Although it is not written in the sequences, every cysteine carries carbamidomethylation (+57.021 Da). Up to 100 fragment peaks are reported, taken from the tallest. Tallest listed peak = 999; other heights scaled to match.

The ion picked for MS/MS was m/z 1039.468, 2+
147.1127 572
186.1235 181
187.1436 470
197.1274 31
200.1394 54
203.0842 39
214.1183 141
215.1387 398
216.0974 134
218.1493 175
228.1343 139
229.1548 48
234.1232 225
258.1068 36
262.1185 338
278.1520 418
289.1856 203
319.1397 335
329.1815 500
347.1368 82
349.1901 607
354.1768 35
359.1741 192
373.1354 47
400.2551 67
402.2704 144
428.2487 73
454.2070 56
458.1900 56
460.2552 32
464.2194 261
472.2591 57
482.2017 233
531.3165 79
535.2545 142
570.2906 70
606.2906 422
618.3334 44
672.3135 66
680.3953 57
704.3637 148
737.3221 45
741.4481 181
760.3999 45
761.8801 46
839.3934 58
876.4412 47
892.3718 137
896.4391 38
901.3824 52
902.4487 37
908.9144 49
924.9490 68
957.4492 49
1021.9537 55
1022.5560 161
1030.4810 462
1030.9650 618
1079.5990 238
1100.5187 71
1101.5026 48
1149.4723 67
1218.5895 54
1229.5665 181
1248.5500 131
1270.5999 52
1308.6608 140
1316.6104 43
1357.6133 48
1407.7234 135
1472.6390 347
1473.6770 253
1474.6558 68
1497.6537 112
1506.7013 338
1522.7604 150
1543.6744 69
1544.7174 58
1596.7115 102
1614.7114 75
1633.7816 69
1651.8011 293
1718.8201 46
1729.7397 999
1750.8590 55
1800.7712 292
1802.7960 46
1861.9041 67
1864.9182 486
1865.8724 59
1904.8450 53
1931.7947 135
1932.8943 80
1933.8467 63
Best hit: NFGYVTFRDEQDAADAMK [firm]
Observed mass: 2076.921 Da
Order taken from the database: N1-F2, T6-D9
Identified fragments:
* 147.1127 = y1
* 203.0842 = int AM
* 234.1232 = a2
* 258.1068 = int EQ
* 262.1185 = b2
* 278.1520 = y2
* 319.1397 = b3
* 349.1901 = y3
* 373.1354 = int DEQ
* 454.2070 = a4
* 464.2194 = y4
* 482.2017 = b4
* 535.2545 = y5
* 606.2906 = y6
* 892.3718 = b16-NH3++
* 908.9144 = y16++
* 1030.9650 = parent-NH3++
* 1100.5187 = b9
* 1229.5665 = b10
* 1357.6133 = b11
* 1472.6390 = b12
* 1497.6537 = y13
* 1543.6744 = b13
* 1596.7115 = y14
* 1614.7114 = b14
* 1729.7397 = b15
* 1800.7712 = b16
* 1931.7947 = b17

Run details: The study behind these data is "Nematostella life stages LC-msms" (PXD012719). The sample derives from Nematostella vectensis. Protease: trypsin. Acquired on Q Exactive. The peak lists were processed by MaxQuant, which moves fragments of known charge to their 1+ m/z.